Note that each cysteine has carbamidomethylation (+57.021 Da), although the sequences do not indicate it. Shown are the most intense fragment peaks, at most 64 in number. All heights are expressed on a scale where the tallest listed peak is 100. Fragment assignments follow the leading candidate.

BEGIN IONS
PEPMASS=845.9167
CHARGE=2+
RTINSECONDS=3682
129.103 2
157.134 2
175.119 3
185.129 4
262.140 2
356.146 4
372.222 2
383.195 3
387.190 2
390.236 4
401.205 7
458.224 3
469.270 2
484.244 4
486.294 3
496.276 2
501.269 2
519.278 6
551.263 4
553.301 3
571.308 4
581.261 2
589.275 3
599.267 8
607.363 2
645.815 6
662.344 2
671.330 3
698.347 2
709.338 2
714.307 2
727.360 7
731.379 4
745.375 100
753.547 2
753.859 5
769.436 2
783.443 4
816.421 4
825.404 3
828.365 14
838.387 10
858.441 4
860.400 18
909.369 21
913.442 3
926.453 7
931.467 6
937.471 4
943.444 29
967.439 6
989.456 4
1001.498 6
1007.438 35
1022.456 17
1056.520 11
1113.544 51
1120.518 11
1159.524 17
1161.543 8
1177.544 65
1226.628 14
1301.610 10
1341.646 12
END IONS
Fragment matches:
m/z 129.103: y(1)-H2O
m/z 157.134: a(2)
m/z 185.129: b(2)
m/z 262.140: y(2)
m/z 356.146: int(PEE)
m/z 372.222: y(3)-H2O
m/z 383.195: b(4)-H2O
m/z 387.190: int(EEK)
m/z 390.236: y(3)
m/z 401.205: b(4)
m/z 484.244: int(PEEK)
m/z 496.276: b(5)-H2O
m/z 501.269: y(4)-H2O
m/z 519.278: y(4)
m/z 553.301: b(6)-H2O
m/z 571.308: b(6)
m/z 589.275: y(10)++
m/z 599.267: int(PEEKD)
m/z 645.815: y(11)++
m/z 727.360: y(6)-H2O
m/z 745.375: y(6)
m/z 753.859: y(13)++
m/z 860.400: y(7)
m/z 943.444: y(8)-CH4SO
m/z 1007.438: y(8)
m/z 1056.520: y(9)-CH4SO
m/z 1113.544: y(10)-CH4SO
m/z 1120.518: y(9)
m/z 1159.524: y(10)-H2O
m/z 1177.544: y(10)
m/z 1226.628: y(11)-CH4SO
Likeliest peptide: LATDLGIM(ox)DPEEKDK (confidence 0.99)
Mods: oxidation on M8
Chemical formula: C71H119N17O28S
Calculated mass: 1689.8131 Da
Error: +3.4 ppm
Intensity explained: 70%
Bond coverage: 10 of 14
Observed mass: 1689.819 Da

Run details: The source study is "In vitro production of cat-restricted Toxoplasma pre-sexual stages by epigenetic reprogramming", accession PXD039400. Species in the dataset: Homo sapiens and Toxoplasma gondii RH. Sample details: strain: RH AP2XII-1 mAID / AP2XI-2 mAID; material: infected human foreskin fibroblast cells; genotype: AP2XII-1 and AP2XI-2 conditional double knockdown (auxin-inducible degron); treatment: indole-3-acetic acid (AP2 depletion); time: 48 h; medium: DMEM with 10% fetal bovine serum. Proteins were proteolysed with trypsin. Instrument for these spectra: Q Exactive HF.